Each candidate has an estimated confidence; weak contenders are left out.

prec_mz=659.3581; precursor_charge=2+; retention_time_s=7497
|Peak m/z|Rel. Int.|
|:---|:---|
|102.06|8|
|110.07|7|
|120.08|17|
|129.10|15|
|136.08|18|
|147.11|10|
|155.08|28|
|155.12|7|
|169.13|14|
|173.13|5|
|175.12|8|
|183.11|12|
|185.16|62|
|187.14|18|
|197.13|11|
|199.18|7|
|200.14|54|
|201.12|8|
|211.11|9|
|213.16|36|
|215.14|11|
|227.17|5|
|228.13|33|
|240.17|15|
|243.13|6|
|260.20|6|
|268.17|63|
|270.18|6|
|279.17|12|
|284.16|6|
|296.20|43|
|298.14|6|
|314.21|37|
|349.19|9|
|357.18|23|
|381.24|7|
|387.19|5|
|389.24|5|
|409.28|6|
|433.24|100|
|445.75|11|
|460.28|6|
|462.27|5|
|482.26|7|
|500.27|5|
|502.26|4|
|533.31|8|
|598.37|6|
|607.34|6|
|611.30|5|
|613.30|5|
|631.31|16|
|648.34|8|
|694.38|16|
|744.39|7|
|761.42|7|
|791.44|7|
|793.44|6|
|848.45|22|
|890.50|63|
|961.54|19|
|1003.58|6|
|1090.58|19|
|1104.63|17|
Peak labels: 147.11 = y1 | 349.19 = y3 | 462.27 = y4 | 533.31 = y5 | 648.34 = y6 | 761.42 = y7 | 848.45 = y8 | 961.54 = y9 | 1090.58 = y10 | 228.13 = b2 | 357.18 = b3 | 129.10 = y1-H2O | 201.12 = y2-NH3 | 631.31 = y6-NH3 | 211.11 = b2-NH3 | 200.14 = a2 | 296.20 = internal ISI-H2O | 314.21 = internal ISI | 387.19 = internal SIDA | 102.06 = immonium E
Potential peptides:
#1 NLEISIDALMAK, probability 0.99
Chemical formula: C57H100N14O19S
Monoisotopic mass: 1316.7010 Da
Mass error: +0.5 ppm
Share of listed intensity explained: 34%
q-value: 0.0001
Source protein: Unconventional myosin-VI (Myo6, Q64331)
Protein positions: 873-884
Organism: Mus musculus
Residues whose order the peaks leave open: N1-L2, M10-A11

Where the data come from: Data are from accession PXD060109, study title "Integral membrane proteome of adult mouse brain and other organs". Source organism: Mus musculus. Sample details: genotype: wild type; material: intestine; extract: integral membrane fraction (carbonate-extracted); time: adult. Protease: trypsin.